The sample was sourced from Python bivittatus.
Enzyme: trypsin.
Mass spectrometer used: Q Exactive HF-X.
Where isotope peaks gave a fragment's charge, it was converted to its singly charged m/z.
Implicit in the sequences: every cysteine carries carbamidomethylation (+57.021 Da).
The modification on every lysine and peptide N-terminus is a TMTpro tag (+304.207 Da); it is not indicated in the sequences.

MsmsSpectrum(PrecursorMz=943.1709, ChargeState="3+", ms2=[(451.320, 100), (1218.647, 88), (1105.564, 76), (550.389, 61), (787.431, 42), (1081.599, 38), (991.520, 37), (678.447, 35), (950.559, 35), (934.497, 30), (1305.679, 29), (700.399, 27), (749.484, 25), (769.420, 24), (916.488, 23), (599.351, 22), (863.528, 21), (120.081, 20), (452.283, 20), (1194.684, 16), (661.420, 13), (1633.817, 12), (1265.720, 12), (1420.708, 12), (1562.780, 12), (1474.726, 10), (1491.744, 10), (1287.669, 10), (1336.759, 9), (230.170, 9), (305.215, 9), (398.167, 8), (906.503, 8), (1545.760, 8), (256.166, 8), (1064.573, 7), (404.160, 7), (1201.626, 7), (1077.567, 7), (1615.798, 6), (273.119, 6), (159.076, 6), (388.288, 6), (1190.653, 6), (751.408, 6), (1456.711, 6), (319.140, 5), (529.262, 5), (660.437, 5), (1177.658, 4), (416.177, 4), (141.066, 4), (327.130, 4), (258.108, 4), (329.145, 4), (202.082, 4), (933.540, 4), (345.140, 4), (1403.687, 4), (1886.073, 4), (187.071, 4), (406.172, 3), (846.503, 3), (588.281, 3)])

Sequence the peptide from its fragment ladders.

The precursor ion at m/z 943.1709 carries charge 3+, so its neutral mass is 2826.491 Da.

For the y series, read from the C-terminus and start from water plus a proton (19.018):
y1 451.320: +432.302 = K(+304.21)
y2 550.389: +99.069 = V
y3 678.447: +128.058 = Q
y4 749.484: +71.037 = A
y5 863.528: +114.044 = N
y6 950.559: +87.031 = S
y7 1081.599: +131.040 = M
y8 1194.684: +113.085 = L/I
y9 1265.720: +71.036 = A
y10 1336.759: +71.039 = A
Delta mass, final y ion to intact peptide (MH+): 1490.74 = an unread stretch

b ladder (N-terminus first), start = proton (1.007):
b1 452.283: +451.276 = F with the terminal +304.21
b2 599.351: +147.068 = F
b3 700.399: +101.048 = T
b4 787.431: +87.032 = S
b5 934.497: +147.066 = F
b6 991.520: +57.023 = G
b7 1105.564: +114.044 = N
b8 1218.647: +113.083 = L/I
b9 1305.679: +87.032 = S
b10 1420.708: +115.029 = maybe D
b11 1491.744: +71.036 = A
b12 1562.780: +71.036 = A
b13 1633.817: +71.037 = A

Together the steps give FFTSFGNLS{115.029}AAALMSNAQVK, with each open stretch written as its mass. Leu and Ile weigh the same, so both are written L.

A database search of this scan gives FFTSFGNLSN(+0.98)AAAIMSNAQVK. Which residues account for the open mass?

115.029 = N(+0.98) (calculated 115.027)
Peptide mass: 2826.487 Da (calculated).

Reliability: 99%
Ions assigned: y1 (451.32), y2 (550.39), y3 (678.45), y4 (749.48), y5 (863.53), y6 (950.56), y7 (1081.60), y8 (1194.68), y9 (1265.72), y10 (1336.76), b1 (452.28), b2 (599.35), b3 (700.40), b4 (787.43), b5 (934.50), b6 (991.52), b7 (1105.56), b8 (1218.65), b9 (1305.68), b10 (1420.71), b11 (1491.74), b12 (1562.78), b13 (1633.82), y3-H2O (660.44), y3-NH3 (661.42), y5-NH3 (846.50), y6-NH3 (933.54), y8-NH3 (1177.66), b4-H2O (769.42), b5-H2O (916.49), b8-NH3 (1201.63), b9-H2O (1287.67), b10-NH3 (1403.69), b11-NH3 (1474.73), b12-NH3 (1545.76), b13-H2O (1615.80), a5 (906.50), a7 (1077.57), a8 (1190.65), internal N(+0.98)A-CO (159.08), internal N(+0.98)A (187.07), internal SN (202.08), internal AAI (256.17), internal N(+0.98)AA (258.11), internal SNA (273.12), internal FGN (319.14), internal N(+0.98)AAA (329.15), internal SN(+0.98)AA (345.14), internal MSNA (404.16), internal SFGN (406.17), F immonium (120.08), intact tag (305.22)